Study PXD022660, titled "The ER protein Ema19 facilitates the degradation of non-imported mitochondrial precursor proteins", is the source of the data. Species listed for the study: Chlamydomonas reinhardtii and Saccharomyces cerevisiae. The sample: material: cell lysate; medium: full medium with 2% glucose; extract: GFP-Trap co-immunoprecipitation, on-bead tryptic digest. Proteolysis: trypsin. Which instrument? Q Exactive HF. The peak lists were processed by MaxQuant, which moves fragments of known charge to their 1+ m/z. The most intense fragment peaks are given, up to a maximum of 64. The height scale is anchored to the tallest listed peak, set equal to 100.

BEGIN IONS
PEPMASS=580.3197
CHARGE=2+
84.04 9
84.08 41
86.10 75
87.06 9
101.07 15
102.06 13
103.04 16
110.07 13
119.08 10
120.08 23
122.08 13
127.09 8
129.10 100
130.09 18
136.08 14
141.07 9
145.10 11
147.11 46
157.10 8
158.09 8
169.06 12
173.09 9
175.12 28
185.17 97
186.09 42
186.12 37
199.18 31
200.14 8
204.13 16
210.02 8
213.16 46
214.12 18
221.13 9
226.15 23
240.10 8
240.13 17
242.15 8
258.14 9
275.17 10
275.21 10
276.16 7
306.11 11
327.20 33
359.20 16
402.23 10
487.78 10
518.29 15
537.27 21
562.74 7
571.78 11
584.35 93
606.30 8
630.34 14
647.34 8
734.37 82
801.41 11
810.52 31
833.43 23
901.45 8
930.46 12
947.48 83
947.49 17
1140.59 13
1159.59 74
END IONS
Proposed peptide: LVNVSEGEGKK
ID confidence: very strong
Calculated monoisotopic mass: 1158.6245 Da | Error: +0.3 ppm | Intensity explained: 47% | Protein match: mRNA-binding protein PUF3 (PUF3, Q07807) | Position in protein: 830-840 | Species: Saccharomyces cerevisiae
Peak assignments: y1 147.11; y2 275.21; y5 518.29; y6 647.34; y7 734.37; y8 833.43; y9 947.48; b2 213.16; b3 327.20; y1-18 129.10; y1-17 130.09; y9-17 930.46; a2 185.17; immonium E-18 84.04; immonium K-17 84.08; immonium L/I 86.10; immonium N 87.06; immonium E 102.06